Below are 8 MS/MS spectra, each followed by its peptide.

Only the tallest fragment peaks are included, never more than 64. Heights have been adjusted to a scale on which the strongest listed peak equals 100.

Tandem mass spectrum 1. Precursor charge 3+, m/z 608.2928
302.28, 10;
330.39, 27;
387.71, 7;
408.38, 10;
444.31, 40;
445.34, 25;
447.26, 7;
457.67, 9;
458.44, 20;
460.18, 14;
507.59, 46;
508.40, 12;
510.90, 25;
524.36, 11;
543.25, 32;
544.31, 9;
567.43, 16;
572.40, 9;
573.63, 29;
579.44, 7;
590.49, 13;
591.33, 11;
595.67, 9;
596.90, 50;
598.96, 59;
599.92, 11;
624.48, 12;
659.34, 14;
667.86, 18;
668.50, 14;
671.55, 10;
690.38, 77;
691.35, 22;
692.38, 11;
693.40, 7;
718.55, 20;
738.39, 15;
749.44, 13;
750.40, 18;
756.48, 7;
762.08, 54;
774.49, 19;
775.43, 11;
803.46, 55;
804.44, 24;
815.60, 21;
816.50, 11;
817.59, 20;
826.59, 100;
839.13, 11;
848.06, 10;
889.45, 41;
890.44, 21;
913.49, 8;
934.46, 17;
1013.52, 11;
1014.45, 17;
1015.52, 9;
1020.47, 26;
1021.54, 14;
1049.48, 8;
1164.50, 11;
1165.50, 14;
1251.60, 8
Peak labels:
mz,ion
690.38,b_5 or b_11++
803.46,b_6
889.45,y_8
444.31,y_4
543.25,b_4
330.39,y_6++
1020.47,y_9
510.90,y_9++
804.44,b_6 iso1
890.44,y_8 iso1
774.49,y_7
934.46,b_7
567.43,y_10++
1021.54,y_9 iso1
659.34,y_6
775.43,y_7 iso1
1164.50,b_9
839.13,b_14++
544.31,b_4 iso1
572.40,y_5
1049.48,b_8
1251.60,b_10
387.71,y_7++
756.48,y_7-H2O
Ranking:
- REEQFLMDDSKPAEK - 99%
Molecular formula: C77H123N21O28S; Residues whose order the peaks leave open: R1-Q4, P12-E14

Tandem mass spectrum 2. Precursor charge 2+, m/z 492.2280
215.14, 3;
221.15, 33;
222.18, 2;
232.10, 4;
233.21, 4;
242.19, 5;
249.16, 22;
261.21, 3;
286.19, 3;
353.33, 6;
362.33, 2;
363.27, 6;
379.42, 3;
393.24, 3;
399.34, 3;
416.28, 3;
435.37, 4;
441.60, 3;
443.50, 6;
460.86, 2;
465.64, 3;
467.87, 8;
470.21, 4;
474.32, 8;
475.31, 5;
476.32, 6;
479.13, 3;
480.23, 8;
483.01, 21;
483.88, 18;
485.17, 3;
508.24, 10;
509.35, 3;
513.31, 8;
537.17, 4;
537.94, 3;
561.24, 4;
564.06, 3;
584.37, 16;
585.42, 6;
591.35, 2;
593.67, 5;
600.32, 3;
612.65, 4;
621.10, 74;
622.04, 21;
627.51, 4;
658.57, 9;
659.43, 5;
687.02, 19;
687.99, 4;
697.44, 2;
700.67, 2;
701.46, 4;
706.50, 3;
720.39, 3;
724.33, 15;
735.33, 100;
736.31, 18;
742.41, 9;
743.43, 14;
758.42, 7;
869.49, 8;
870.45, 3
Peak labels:
mz,ion
735.33,y_6
621.10,y_5
221.15,a_2
249.16,b_2
622.04,y_5 iso1
736.31,y_6 iso1
508.24,y_4
476.32,b_4
363.27,b_3
393.24,y_3
509.35,y_4 iso1
591.35,b_5
Ranking:
- TFNIDMDK - 99%
Molecular formula: C42H66N10O15S; Residues whose order the peaks leave open: T1-F2, M6-K8

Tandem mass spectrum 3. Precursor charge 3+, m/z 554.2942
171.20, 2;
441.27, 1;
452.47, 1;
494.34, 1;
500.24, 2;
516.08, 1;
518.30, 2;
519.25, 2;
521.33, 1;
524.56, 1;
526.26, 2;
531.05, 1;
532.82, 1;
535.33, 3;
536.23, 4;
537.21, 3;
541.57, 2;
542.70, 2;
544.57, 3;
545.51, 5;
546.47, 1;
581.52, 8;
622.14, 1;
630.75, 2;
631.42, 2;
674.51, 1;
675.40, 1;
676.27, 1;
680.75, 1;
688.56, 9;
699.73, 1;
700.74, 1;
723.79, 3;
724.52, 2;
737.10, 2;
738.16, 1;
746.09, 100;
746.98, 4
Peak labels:
mz,ion
746.09,y_12++
688.56,y_11++
581.52,y_9++
737.10,y_12-H2O++
630.75,y_10++
Ranking:
- GLDDVIQQYVVHFK - 90%
Molecular formula: C77H117N19O22; Residues whose order the peaks leave open: G1-L2, I6-K14

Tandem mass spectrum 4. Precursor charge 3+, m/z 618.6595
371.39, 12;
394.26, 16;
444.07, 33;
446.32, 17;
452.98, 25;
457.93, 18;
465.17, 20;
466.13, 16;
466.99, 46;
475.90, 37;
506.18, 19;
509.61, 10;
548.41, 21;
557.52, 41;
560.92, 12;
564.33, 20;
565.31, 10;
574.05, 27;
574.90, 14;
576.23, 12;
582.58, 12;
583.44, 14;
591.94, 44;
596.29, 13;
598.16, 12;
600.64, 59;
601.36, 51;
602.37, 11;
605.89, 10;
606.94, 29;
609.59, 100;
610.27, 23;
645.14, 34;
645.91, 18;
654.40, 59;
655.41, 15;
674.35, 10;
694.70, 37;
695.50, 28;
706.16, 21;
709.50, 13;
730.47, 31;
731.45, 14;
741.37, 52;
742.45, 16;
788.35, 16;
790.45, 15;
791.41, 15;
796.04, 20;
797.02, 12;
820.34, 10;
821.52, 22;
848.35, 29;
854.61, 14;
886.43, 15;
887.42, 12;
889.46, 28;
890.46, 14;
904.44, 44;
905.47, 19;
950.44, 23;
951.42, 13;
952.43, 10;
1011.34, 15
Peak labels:
mz,ion
600.64,b_10++
654.40,y_6
741.37,y_7
904.44,y_8
591.94,b_10-H2O++
557.52,b_9++
475.90,b_8++
444.07,y_4
452.98,y_8++
950.44,b_8
905.47,y_8 iso1
742.45,y_7 iso1
655.41,y_6 iso1
854.61,b_15++
596.29,y_11++
951.42,b_8 iso1
Ranking:
- YRETLTSVYSPLPAEK - 90%
Molecular formula: C84H132N20O27; Residues whose order the peaks leave open: Y1-L5, T6-V8, P11-L12, P13-E15

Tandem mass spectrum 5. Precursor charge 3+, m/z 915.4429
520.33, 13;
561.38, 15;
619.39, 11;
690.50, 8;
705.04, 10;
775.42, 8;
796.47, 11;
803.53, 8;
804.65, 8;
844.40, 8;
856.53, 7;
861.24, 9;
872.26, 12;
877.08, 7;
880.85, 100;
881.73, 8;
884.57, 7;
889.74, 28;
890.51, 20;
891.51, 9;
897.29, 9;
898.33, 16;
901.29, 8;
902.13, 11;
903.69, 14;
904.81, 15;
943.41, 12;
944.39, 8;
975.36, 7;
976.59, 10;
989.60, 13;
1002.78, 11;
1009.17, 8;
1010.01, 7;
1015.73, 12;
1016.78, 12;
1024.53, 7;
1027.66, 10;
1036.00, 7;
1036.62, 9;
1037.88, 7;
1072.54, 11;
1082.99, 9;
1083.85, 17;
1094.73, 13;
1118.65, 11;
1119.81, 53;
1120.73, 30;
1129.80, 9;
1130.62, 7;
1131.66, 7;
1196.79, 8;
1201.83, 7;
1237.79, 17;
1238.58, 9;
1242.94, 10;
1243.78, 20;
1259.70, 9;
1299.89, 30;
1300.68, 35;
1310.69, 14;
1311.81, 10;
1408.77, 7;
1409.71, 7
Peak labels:
mz,ion
1299.89,b_23++
890.51,y_8
561.38,y_5
989.60,y_9
943.41,b_7
1118.65,y_10
796.47,b_6
976.59,b_17-H2O++
705.04,b_12++
891.51,y_8 iso1
944.39,b_7 iso1
1409.71,b_12 iso1
1036.00,b_18++
975.36,y_18++
1408.77,b_12
Ranking:
- C(+57.02)YTEEIFGPVLVSMEVDTLDDAIK - 90%
Molecular formula: C121H190N26O42S2; Residues whose order the peaks leave open: C1-I6, G8-V12, S13-M14, D17-T18, D20-I23

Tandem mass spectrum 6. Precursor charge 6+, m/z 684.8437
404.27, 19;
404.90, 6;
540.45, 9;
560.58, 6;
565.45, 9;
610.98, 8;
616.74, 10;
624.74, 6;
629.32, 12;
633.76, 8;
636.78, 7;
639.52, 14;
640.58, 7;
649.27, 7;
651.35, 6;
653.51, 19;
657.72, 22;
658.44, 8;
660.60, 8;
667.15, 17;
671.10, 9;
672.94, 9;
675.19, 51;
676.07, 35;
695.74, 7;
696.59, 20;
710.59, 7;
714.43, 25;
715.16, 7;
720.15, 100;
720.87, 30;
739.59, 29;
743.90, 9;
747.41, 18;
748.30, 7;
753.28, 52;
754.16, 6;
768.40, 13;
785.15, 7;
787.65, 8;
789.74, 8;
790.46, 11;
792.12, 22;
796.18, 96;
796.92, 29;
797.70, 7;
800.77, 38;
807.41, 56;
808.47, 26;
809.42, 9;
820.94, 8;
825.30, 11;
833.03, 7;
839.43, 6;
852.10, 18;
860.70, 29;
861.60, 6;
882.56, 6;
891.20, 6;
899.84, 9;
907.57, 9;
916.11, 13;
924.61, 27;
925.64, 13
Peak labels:
mz,ion
720.15,b_19+++
807.41,y_7
753.28,b_20+++
739.59,y_13++
924.61,y_16++
808.47,y_7 iso1
404.27,y_7++
653.51,b_11++
Ranking:
- QQTHEKIPETLENEHTGNAVQQNSIENQVPPETHVK - 90%
Molecular formula: C173H275N53O63; Residues whose order the peaks leave open: Q1-L11, E12-A19, Q21-N23, S24-V29, P30-K36

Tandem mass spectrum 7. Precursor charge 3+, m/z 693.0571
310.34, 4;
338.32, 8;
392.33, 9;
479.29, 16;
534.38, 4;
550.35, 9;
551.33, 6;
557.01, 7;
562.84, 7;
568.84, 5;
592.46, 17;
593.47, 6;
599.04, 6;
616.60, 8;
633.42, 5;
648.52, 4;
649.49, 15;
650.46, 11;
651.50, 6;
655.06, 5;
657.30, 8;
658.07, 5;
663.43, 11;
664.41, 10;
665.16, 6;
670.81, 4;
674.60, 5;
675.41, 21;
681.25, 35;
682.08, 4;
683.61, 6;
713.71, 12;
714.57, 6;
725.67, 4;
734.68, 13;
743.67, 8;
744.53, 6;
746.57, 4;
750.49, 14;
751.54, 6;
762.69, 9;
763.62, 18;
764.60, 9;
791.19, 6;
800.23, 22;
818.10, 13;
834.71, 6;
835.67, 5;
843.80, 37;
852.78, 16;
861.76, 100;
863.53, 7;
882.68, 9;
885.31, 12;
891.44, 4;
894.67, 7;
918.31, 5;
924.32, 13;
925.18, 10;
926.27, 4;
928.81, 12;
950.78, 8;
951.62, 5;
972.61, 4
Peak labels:
mz,ion
861.76,y_16++
843.80,b_15++
800.23,b_14++
763.62,y_14++
592.46,y_6
479.29,y_5
750.49,y_8
734.68,b_13-H2O++
928.81,b_17-H2O++
885.31,b_16-H2O++
663.43,y_7
392.33,y_4
338.32,b_3-H2O
657.30,y_12++
743.67,b_13++
950.78,b_8
863.53,y_9
593.47,y_6 iso1
751.54,y_8 iso1
951.62,b_8 iso1
918.31,y_17++
534.38,b_5-H2O
746.57,b_7-H2O
Ranking:
- ELIPVVIWTYLSALSTSGK - 99%
Molecular formula: C98H157N21O28; Residues whose order the peaks leave open: E1-L2, P4-V5, V6-I7, T9-Y10, T16-K19

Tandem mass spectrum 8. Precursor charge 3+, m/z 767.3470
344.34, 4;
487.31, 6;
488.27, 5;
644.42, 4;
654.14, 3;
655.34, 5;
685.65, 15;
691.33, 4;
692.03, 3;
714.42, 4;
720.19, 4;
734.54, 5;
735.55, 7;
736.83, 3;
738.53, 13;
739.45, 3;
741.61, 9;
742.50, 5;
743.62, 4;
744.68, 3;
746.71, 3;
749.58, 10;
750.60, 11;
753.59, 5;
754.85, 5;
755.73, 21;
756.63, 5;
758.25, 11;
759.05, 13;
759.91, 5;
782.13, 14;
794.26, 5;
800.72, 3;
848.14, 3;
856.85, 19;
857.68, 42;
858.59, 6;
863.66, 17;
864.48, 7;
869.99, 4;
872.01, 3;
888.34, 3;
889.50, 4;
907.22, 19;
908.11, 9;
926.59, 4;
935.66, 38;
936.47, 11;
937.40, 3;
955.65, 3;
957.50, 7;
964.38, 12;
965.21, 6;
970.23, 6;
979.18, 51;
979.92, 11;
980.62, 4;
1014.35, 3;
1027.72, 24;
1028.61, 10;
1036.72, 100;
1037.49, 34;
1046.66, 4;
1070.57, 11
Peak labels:
mz,ion
1036.72,y_19++
979.18,y_18++
935.66,y_17++
907.22,y_16++ or b_17-H2O++
863.66,y_15++
782.13,y_14++
738.53,y_13++
655.34,y_6
344.34,b_3
Ranking:
- DLDSGSYSEIQYSLSGQGHEK - 90%
Molecular formula: C97H146N26O39; Residues whose order the peaks leave open: D1-L2, G5-S6, E9-S15, G16-K21

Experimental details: This one is from Magallana gigas. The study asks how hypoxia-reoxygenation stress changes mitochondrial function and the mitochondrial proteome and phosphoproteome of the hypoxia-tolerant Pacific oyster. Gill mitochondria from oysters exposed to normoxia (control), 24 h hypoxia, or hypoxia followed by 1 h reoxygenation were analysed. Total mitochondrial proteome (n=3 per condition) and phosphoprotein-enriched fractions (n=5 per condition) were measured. The digest was prepared with trypsin. Fragment masses are of low resolution, good to about 0.5 m/z.